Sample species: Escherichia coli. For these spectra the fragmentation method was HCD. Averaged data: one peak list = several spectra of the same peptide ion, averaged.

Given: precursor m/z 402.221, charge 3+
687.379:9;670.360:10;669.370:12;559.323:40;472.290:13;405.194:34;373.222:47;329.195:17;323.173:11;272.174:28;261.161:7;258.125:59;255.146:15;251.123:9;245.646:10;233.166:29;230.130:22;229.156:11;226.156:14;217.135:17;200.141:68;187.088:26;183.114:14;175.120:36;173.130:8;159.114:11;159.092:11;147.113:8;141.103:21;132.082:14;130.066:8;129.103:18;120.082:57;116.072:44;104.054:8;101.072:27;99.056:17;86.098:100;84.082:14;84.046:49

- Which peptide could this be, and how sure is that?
  1) AWFIQSVTPR (99%)

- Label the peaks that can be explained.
  86.098 = L/I immonium, 258.125 = b2, 120.082 = F immonium, 84.046 = Q-NH3 immonium, 373.222 = y3, 559.323 = y5, 175.120 = y1, 405.194 = b3, 233.166 = internal FI-CO, 272.174 = y2, 101.072 = Q immonium, 230.130 = a2, 255.146 = y2-NH3, 472.290 = y4, 669.370 = y6-H2O, 159.092 = W immonium, 670.360 = y6-NH3, 687.379 = y6, 261.161 = internal FI

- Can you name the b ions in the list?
  b2 and b3.

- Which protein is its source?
  Uncharacterized tRNA/rRNA methyltransferase YfiF (yfiF, P0AGJ5), residues 130 to 139.

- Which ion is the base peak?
  m/z 86.098 represents L/I immonium, namely the immonium ion of leucine or isoleucine.

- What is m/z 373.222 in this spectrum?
  The peak at m/z 373.222 belongs to y3, i.e. the last 3 residues (TPR), charge 1+.